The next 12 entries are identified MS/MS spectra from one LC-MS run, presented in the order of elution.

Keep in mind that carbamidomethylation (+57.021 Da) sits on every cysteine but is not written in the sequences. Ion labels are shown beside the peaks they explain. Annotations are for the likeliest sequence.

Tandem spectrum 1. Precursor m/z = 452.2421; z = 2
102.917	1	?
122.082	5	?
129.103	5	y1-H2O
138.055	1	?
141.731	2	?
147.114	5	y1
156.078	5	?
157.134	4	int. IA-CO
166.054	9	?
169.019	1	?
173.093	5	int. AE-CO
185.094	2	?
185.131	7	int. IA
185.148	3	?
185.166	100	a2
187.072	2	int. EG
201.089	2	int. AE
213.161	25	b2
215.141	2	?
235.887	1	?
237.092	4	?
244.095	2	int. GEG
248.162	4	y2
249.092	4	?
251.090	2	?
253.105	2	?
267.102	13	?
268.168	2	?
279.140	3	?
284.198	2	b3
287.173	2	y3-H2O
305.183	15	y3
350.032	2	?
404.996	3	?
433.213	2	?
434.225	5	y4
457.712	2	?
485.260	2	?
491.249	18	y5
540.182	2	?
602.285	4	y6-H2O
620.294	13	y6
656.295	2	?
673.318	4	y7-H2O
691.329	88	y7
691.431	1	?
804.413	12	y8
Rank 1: VIAEGEGTK (confidence 99%)
Modifications: none; Mass error: -1.4 ppm; Bonds covered: 8 of 8; Neutral mass: 902.470 Da

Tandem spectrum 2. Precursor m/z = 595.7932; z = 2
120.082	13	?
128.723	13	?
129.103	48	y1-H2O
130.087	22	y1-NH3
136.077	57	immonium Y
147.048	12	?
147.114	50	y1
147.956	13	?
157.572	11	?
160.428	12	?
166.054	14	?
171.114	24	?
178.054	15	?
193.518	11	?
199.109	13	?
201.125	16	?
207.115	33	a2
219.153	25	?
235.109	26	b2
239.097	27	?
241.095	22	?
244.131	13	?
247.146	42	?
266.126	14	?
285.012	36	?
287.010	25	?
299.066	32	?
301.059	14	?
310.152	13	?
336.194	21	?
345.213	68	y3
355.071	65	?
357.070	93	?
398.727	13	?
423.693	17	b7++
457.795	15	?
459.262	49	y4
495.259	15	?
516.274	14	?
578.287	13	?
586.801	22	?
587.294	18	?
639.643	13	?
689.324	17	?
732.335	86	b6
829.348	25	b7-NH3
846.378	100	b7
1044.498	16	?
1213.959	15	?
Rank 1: YAREPDNPTK (confidence 90%)
Modifications: none; Mass error: -0.8 ppm; Bonds covered: 4 of 9; Protein: Uncharacterized protein (AXG93_2018s1220, A0A176WFA4); Neutral mass: 1189.572 Da

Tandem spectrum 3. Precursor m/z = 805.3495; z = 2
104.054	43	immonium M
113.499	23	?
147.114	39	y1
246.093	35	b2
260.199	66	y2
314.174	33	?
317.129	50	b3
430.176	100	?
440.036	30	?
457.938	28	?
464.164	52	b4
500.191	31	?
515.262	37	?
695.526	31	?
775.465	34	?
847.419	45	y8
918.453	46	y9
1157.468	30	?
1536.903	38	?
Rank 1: MNAM(+15.99)NNASENAADLK (confidence 99%)
Modifications: oxidation on M4; Mass error: -1.7 ppm; Bonds covered: 7 of 14; Neutral mass: 1608.684 Da

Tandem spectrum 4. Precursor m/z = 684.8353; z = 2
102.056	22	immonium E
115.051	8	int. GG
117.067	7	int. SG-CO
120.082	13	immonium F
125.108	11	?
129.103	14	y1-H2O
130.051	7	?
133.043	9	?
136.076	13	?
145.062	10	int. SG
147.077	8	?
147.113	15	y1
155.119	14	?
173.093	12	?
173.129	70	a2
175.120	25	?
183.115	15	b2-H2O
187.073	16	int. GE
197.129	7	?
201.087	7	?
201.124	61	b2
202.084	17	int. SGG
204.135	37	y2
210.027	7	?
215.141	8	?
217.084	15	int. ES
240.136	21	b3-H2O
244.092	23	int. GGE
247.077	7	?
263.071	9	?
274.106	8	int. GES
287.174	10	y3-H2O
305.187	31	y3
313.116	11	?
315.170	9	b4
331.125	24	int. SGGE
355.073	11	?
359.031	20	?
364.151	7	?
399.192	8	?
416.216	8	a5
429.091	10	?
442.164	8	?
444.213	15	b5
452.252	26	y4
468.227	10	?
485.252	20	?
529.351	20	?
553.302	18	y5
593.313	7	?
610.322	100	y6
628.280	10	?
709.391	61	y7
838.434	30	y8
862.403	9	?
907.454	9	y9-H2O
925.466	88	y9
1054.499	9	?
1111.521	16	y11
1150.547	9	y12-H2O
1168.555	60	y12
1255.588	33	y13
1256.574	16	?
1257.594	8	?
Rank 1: LSGGESEVGTFTGK (confidence 99%)
Modifications: none; Mass error: -0.6 ppm; Bonds covered: 13 of 13; Neutral mass: 1367.656 Da

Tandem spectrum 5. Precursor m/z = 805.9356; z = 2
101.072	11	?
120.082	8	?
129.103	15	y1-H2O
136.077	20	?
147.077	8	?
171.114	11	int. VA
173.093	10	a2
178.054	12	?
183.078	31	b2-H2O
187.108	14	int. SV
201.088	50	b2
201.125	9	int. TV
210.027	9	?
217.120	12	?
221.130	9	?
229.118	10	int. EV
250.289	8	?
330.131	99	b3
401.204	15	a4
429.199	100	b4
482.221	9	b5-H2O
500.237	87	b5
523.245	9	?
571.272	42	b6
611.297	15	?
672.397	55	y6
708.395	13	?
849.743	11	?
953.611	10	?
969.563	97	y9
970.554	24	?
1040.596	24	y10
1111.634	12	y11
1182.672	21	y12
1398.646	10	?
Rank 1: (+42.01)-SAEVAAAPTVPESVLK (confidence 90%)
Modifications: acetylation on the N-terminus; Mass error: +0.2 ppm; Bonds covered: 7 of 15; Protein: Ribosomal protein L30 ferredoxin-like fold domain-containing protein (AXG93_4492s1460, A0A176W789); Neutral mass: 1609.857 Da

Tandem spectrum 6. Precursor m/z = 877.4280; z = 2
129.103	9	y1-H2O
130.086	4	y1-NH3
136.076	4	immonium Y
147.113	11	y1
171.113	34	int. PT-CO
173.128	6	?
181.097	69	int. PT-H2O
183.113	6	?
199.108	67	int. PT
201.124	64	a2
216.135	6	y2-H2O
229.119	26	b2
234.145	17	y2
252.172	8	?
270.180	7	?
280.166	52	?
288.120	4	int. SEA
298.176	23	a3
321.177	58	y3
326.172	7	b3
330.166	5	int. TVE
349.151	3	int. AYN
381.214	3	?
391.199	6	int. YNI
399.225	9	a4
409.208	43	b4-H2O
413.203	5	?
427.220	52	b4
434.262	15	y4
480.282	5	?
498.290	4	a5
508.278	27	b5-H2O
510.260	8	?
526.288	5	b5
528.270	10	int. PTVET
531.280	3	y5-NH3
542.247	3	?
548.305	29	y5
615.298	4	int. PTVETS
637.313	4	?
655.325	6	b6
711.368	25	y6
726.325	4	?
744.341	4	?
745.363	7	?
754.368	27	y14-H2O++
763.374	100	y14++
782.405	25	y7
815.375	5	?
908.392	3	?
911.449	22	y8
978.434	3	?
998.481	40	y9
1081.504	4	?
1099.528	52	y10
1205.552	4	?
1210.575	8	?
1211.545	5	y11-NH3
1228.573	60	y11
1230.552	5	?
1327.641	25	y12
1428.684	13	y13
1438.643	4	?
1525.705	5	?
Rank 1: DLPTVETSEAYNISSK (confidence 99%)
Modifications: none; Mass error: -0.2 ppm; Bonds covered: 14 of 15; Protein: J domain-containing protein (AXG93_2189s1230, A0A176WQV3); Neutral mass: 1752.841 Da

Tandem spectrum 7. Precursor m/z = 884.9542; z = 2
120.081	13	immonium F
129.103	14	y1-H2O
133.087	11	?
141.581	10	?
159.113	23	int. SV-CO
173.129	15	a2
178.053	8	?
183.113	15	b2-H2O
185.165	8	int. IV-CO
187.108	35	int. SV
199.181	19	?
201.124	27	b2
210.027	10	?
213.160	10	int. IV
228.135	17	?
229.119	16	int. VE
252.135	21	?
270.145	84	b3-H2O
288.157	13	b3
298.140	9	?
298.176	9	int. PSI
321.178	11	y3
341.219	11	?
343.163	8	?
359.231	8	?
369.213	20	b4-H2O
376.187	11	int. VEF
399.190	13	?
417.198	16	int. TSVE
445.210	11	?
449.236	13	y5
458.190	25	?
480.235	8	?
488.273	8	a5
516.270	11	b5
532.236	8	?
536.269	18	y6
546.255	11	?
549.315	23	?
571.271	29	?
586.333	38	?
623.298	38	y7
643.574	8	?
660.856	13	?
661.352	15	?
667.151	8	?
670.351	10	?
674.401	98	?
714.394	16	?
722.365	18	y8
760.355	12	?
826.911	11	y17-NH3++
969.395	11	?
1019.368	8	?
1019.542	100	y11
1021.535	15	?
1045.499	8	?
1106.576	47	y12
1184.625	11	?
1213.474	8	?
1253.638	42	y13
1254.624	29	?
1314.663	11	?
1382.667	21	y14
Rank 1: VTSVEFSPSIVSSGASSK (confidence 99%)
Modifications: none; Mass error: +2.7 ppm; Bonds covered: 11 of 17; Protein: Serine decarboxylase (AXG93_1420s1010, A0A176VWP5); Neutral mass: 1767.894 Da

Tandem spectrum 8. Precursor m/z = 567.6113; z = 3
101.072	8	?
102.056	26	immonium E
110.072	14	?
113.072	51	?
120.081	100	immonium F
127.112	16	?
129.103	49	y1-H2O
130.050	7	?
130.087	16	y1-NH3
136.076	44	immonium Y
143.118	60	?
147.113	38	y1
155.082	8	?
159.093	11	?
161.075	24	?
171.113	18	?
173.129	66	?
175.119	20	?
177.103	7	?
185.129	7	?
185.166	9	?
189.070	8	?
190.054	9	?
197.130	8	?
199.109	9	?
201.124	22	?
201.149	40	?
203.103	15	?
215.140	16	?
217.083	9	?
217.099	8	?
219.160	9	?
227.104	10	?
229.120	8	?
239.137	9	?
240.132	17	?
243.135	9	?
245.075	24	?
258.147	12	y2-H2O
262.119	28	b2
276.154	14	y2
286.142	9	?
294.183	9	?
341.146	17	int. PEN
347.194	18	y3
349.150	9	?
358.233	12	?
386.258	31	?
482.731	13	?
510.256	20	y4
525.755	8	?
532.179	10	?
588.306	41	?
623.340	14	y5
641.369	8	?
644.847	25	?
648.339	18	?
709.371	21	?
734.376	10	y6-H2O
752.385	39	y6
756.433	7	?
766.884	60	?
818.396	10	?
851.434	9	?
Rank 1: FNFPENTVELYAEK (confidence 99%)
Modifications: none; Mass error: +1.6 ppm; Bonds covered: 7 of 13; Neutral mass: 1699.812 Da

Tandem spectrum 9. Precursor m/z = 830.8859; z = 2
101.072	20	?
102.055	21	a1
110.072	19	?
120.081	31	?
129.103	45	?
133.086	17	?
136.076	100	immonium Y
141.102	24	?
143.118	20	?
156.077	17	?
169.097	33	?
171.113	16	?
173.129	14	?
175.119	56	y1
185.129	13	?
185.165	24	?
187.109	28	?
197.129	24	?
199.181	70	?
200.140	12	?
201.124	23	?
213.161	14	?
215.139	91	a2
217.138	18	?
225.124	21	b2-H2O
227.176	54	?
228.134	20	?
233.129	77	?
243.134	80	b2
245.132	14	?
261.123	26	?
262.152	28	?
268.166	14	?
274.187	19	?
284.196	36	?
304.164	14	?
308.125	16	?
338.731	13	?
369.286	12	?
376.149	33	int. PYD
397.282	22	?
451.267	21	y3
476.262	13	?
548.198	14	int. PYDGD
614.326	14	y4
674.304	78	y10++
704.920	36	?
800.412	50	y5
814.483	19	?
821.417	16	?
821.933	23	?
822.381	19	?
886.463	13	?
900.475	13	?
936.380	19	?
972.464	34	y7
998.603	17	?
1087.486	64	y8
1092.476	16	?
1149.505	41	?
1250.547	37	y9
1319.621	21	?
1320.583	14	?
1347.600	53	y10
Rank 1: ELAPYDGDWYYIR (confidence 99%)
Modifications: none; Mass error: +0.2 ppm; Bonds covered: 9 of 12; Neutral mass: 1659.757 Da

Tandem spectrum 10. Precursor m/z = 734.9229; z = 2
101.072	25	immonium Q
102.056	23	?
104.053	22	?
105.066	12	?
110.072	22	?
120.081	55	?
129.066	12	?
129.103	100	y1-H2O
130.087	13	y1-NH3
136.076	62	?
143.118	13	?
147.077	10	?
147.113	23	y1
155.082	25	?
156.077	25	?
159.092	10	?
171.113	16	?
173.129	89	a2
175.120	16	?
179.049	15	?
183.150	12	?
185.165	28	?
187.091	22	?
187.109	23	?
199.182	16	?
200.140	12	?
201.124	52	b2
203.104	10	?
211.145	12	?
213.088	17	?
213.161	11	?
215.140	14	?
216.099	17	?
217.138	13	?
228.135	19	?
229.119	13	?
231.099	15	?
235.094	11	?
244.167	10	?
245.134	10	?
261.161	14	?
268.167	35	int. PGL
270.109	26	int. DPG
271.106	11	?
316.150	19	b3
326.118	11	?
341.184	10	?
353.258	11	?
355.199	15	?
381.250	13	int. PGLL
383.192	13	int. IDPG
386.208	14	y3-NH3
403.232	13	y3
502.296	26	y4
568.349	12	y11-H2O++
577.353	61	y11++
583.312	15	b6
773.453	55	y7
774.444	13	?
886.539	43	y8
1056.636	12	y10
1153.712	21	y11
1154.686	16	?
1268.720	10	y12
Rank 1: SIDPGLLSAIVQQK (confidence 99%)
Modifications: none; Mass error: +1.1 ppm; Bonds covered: 8 of 13; Protein: ATP synthase subunit alpha, mitochondrial (ATPA, P26854); Neutral mass: 1467.831 Da

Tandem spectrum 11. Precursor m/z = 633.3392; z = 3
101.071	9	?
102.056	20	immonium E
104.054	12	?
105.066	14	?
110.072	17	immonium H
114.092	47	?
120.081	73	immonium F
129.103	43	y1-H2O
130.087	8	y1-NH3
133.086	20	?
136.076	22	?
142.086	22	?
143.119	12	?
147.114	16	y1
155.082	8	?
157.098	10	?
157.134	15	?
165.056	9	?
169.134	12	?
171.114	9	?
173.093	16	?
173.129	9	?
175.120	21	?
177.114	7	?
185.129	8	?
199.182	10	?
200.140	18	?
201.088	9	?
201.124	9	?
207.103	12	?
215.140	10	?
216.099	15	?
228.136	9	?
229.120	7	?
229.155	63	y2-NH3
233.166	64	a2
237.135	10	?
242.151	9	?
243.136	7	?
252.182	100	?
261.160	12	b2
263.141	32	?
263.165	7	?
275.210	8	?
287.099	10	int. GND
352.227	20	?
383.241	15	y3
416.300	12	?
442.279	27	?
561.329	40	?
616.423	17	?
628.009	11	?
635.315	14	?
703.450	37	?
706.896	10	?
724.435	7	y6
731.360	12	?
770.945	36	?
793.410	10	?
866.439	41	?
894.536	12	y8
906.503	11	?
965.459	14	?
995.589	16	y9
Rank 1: FIGNDAGEVTGLELVHVK (confidence 90%)
Modifications: none; Mass error: +0.7 ppm; Bonds covered: 6 of 17; Neutral mass: 1896.996 Da

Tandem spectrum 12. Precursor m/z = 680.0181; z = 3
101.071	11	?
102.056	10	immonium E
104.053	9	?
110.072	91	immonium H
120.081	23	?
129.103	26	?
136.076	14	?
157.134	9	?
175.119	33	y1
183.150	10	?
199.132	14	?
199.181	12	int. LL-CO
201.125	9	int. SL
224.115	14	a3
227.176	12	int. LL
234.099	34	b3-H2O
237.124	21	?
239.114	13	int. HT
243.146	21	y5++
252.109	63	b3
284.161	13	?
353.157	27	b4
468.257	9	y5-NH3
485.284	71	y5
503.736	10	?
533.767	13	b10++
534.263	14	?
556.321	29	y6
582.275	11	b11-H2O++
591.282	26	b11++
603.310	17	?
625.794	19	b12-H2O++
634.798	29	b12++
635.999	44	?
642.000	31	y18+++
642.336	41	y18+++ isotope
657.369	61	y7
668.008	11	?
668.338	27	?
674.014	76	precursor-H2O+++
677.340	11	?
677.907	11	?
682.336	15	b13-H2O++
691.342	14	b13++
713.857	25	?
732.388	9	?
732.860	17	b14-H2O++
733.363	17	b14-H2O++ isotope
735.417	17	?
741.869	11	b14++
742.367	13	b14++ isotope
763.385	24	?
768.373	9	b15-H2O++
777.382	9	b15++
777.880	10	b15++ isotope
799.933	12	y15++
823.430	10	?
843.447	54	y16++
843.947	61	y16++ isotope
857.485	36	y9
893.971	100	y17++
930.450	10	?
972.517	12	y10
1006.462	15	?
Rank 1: GGHTSEDRLLDSLTAPGGVR (confidence 99%)
Modifications: none; Mass error: +4.2 ppm; Bonds covered: 11 of 19; Protein: VHS domain-containing protein (AXG93_3005s1230, A0A176WLE0); Neutral mass: 2037.032 Da

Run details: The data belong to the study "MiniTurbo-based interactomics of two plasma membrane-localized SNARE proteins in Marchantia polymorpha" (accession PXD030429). The sample originates from Marchantia polymorpha. The protease used was trypsin. Instrument: Q Exactive (fragmentation by HCD).